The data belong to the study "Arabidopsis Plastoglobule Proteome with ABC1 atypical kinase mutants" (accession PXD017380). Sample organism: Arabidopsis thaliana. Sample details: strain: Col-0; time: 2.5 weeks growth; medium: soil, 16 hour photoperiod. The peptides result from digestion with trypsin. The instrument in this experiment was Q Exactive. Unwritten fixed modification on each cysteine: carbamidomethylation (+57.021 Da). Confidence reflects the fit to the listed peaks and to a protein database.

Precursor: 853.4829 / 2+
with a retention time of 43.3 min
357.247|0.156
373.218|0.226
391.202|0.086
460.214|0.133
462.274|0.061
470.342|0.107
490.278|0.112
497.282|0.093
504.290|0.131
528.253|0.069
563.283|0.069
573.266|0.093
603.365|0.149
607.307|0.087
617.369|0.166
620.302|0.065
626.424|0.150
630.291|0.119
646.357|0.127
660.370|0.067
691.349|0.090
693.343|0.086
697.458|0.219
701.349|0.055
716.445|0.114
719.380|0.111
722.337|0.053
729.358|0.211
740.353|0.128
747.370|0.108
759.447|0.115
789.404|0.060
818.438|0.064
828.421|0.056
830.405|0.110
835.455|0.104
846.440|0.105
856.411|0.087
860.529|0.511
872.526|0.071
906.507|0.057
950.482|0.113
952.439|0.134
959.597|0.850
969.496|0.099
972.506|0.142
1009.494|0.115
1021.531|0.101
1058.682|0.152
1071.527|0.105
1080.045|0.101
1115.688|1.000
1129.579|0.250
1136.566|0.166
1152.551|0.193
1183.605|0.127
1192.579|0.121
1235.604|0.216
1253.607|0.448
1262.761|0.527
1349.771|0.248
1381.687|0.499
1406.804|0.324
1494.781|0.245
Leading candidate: LGEGSFGVVYAGVLLPK (very strong, 99%)
PTMs: none | Elemental formula: C81H128N18O22 | Share of listed intensity explained: 46% | Bond coverage: 10 of 16 | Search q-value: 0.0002 | Observed mass: 1704.951 Da | Order not fixed by the main ion series: L1-E3, G7-V8, G12-V13, L15-K17
Peak assignments:
ion	m/z
y3+	357.247
internal-SFGV	391.202
y4+	470.342
b6-H2O+	573.266
y6+	626.424
b7-H2O+	630.291
y7+	697.458
b8-H2O+	729.358
b8+	747.370
a9+	818.438
b9-H2O+	828.421
b9+	846.440
y8+	860.529
y9+	959.597
b10+	1009.494
y11+	1115.688
y12+	1262.761
y13+	1349.771
y14+	1406.804